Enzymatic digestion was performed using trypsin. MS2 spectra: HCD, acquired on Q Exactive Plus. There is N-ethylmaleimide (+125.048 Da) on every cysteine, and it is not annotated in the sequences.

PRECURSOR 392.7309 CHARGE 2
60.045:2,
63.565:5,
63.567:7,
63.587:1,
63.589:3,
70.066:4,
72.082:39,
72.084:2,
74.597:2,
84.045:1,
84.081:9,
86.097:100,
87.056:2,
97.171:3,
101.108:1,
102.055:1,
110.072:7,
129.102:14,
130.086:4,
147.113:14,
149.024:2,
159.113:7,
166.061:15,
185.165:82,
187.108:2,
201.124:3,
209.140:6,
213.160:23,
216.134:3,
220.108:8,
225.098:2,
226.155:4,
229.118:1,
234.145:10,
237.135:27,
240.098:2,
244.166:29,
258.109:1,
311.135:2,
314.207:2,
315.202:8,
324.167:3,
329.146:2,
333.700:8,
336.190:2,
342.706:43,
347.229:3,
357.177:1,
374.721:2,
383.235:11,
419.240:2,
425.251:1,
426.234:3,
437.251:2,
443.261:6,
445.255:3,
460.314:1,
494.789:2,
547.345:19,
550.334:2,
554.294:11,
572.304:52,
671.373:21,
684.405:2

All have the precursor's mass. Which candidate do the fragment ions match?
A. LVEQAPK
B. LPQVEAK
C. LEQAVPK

Answer: A
Per candidate, the matched b and y ions number 8 for A, 3 for B and 4 for C.

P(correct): 99%
Matched peaks: 86.097 -> Imm-L/I, 185.165 -> a2, 572.304 -> y5, 72.082 -> Imm-V, 244.166 -> y2, 213.160 -> b2, 671.373 -> y6, 147.113 -> y1, 129.102 -> y1-H2O, 554.294 -> y5-H2O, 84.081 -> Imm-K-NH3, 315.202 -> y3, 443.261 -> y4, 226.155 -> y2-H2O, 130.086 -> y1-NH3, 70.066 -> Imm-P, 201.124 -> internal VE-CO, 426.234 -> y4-NH3, 240.098 -> internal EQ-H2O, 336.190 -> y6(2+), 329.146 -> internal EQA, 311.135 -> internal EQA-H2O, 314.207 -> a3, 84.045 -> Imm-E-H2O, 357.177 -> internal VEQ, 258.109 -> internal EQ, 102.055 -> Imm-E, 229.118 -> internal VE, 101.108 -> Imm-K, 425.251 -> y4-H2O
Another precursor seems to contribute: VHSIISK [z=2] - 234.145 -> y2, 237.135 -> b2, 324.167 -> b3, 347.229 -> y3, 437.251 -> b4, 460.314 -> y4, 547.345 -> y5, 550.334 -> b5, 684.405 -> y6